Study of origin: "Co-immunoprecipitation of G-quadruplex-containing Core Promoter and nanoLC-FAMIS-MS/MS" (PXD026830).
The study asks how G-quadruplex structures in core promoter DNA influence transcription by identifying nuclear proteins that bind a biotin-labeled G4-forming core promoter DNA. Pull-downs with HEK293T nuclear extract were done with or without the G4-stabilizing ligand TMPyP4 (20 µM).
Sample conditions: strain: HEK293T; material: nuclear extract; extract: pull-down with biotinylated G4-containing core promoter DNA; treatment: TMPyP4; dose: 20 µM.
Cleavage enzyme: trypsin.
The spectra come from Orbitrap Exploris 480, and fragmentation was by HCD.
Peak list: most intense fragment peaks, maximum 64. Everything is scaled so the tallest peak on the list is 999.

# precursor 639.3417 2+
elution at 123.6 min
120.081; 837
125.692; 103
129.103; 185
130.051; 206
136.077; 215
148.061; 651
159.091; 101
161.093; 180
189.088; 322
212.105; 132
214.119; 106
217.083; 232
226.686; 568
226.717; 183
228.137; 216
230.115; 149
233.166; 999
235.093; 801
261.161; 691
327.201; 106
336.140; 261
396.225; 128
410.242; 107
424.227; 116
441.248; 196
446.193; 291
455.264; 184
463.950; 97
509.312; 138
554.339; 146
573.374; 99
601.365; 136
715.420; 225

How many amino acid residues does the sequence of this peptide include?
Residues: 12.

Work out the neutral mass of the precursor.
1276.669 Da, where the mass equals 2 times (m/z − 1.00728).

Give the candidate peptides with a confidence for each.
1) LFIGGLNVQTSE (confidence 0.99)

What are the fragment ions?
{"a2+": 233.166, "imm. F": 120.081, "y2+": 235.093, "b2+": 261.161, "y1+": 148.061, "int TS": 189.088, "y4-H2O+": 446.193, "y3+": 336.140, "y2-H2O+": 217.083, "b7+": 715.420, "int LN": 228.137, "y1-H2O+": 130.051, "int LNVQ": 455.264, "int TS-CO": 161.093, "int QT": 230.115, "b6+": 601.365, "int QT-H2O": 212.105, "int NV": 214.119, "int LNV": 327.201, "a6+": 573.374}

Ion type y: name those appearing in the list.
y1, y2 and y3.